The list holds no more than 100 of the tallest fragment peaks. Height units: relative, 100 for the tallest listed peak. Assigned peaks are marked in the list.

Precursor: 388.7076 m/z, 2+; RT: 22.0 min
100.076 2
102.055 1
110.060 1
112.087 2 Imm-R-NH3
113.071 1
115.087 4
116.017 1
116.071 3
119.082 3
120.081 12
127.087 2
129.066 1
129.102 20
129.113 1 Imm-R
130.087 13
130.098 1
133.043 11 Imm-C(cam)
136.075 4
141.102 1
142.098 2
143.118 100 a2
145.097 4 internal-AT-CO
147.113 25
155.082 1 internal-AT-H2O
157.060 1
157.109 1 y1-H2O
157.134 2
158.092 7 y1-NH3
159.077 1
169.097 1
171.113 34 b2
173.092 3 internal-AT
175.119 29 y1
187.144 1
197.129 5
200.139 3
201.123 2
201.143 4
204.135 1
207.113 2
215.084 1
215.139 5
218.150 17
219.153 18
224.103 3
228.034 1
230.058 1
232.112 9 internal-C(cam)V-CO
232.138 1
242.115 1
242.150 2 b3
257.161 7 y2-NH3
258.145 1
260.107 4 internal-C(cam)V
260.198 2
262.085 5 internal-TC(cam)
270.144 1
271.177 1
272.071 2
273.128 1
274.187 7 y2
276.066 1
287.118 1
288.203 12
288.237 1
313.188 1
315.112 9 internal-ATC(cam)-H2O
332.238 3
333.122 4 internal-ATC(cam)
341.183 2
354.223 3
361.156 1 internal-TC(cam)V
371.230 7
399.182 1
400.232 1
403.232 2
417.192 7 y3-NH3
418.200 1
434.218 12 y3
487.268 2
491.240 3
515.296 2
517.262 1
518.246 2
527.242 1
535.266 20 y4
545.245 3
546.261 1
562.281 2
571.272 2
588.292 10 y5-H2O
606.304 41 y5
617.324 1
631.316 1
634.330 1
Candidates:
1) GLATC(cam)VR: 0.95
Modifications: carbamidomethylation on C5
Error: -0.5 ppm
Protein match: Staphylococcal nuclease domain-containing protein 1 (Tudor-SN, Q9W0S7)
Organism: Drosophila melanogaster
Order not fixed by the main ion series: G1-L2

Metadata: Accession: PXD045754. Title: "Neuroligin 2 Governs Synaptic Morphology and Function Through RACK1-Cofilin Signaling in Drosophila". Material from Drosophila melanogaster was analysed. Sample details: extract: affinity pull-down. Digestion enzyme: trypsin. Run on Q Exactive, fragmented with HCD.